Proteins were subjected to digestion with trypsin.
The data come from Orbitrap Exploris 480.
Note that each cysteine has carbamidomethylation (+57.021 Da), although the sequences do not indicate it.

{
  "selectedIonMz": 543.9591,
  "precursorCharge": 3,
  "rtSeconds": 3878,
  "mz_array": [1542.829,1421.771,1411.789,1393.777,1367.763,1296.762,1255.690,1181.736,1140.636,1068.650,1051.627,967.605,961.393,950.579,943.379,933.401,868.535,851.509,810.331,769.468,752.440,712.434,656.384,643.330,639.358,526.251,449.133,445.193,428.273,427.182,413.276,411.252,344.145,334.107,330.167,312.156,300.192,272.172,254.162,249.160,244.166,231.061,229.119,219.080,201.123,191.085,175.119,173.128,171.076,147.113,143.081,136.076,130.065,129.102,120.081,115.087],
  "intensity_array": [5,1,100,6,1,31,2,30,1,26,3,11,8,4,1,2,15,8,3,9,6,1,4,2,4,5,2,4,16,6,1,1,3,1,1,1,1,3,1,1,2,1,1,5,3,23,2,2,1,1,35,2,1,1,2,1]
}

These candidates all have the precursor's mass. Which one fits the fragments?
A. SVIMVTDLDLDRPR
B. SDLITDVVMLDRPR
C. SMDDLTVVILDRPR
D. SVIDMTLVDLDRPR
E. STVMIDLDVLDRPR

Candidate C.

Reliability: 99%
Ions assigned:
173.13 int. TV-CO
175.12 y1
191.09 a2
201.12 int. TV
219.08 b2
229.12 int. DL
231.06 int. DD
254.16 y2-H2O
272.17 y2
300.19 int. TVV
312.16 int. DLT-H2O
330.17 int. DLT
334.11 b3
344.15 int. DDL
413.28 int. LTVV
428.27 y3
445.19 int. DDLT
449.13 b4
639.36 y5-NH3
656.38 y5
752.44 y6-NH3
769.47 y6
851.51 y7-NH3
868.54 y7
950.58 y8-NH3
967.61 y8
1051.63 y9-NH3
1068.65 y9
1181.74 y10
1296.76 y11
1393.78 y12-H2O
1411.79 y12
1542.83 y13